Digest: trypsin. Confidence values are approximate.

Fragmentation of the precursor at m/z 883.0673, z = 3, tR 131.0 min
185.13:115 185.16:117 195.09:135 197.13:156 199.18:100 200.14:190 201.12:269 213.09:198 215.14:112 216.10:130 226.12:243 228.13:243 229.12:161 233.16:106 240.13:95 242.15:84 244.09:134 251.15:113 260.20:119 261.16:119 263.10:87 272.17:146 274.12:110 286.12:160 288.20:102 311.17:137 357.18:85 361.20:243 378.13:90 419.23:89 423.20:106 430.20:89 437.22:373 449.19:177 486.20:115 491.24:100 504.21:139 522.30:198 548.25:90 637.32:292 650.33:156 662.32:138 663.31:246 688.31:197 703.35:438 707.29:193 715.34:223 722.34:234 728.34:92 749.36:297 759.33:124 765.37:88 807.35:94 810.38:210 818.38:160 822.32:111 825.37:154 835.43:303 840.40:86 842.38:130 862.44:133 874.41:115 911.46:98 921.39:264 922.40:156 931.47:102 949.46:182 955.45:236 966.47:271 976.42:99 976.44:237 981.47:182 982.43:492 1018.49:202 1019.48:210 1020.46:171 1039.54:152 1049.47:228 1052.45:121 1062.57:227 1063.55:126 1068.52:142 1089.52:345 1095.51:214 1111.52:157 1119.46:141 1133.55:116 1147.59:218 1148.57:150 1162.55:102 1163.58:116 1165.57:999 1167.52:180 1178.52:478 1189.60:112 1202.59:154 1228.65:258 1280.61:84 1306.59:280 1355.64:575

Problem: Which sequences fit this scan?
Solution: HGLEPEFN[Deamidated]GIM[Oxidation]VQC[Carbamidomethyl]SLDYHLDR
P(correct): 95%

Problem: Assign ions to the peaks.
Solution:
m/z 703.35: y5+
m/z 818.38: y6+
m/z 931.47: y7+
m/z 1018.49: y8+
m/z 1178.52: y9+
m/z 1306.59: y10+
m/z 195.09: b2+
m/z 437.22: b4+
m/z 663.31: b6+
m/z 810.38: b7+
m/z 982.43: b9+
m/z 1095.51: b10+
m/z 548.25: b10++

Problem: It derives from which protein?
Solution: Lysosome-associated membrane glycoprotein 5 (G4VSF3), residues 179 to 200.

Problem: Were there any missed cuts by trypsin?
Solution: No, none.

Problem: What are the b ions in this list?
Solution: b2, b4, b6, b7, b9 and b10.

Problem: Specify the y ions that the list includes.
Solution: y5, y6, y7, y8, y9 and y10.